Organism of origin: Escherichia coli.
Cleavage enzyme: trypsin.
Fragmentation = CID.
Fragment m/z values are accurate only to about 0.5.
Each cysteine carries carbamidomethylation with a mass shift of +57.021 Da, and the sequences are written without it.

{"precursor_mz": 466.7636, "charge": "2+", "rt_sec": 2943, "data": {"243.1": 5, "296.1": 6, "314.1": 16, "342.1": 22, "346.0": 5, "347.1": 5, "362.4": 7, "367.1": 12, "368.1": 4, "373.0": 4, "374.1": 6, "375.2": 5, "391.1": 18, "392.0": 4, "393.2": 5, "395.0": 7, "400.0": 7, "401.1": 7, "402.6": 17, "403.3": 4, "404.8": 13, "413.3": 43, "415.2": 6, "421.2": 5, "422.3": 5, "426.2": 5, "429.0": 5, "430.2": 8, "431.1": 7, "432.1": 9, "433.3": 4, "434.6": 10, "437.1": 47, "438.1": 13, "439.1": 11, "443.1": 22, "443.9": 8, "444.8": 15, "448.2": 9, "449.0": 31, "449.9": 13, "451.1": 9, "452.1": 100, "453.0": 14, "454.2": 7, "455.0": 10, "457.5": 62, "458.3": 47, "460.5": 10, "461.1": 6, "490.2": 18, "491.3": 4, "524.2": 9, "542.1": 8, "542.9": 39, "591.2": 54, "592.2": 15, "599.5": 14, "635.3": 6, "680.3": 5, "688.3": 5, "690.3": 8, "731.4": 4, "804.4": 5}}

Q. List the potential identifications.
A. GANVTVPFK
Confidence: 99%

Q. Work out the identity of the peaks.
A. 391.1 -> y3, 490.2 -> y4, 591.2 -> y5, 296.1 -> y5++, 690.3 -> y6, 804.4 -> y7, 402.6 -> y7++, 243.1 -> b3, 342.1 -> b4, 443.1 -> b5, 542.1 -> b6, 374.1 -> y3-NH3, 426.2 -> b5-NH3, 524.2 -> b6-H2O, 314.1 -> a4, 415.2 -> a5, 457.5 -> parent-H2O++, 392.0 -> y3 13C, 443.9 -> b5 13C, 491.3 -> y4 13C, 592.2 -> y5 13C

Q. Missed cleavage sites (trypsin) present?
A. Count: 0.

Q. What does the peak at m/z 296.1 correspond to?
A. Ion y5++ is the peak at m/z 296.1: the last 5 residues (TVPFK), charge 2+.

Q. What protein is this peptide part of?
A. Shikimate dehydrogenase (NADP(+)) (aroE, Q8X8F9), residues 57 to 65.

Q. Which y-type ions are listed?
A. y3, y4, y5, y6 and y7.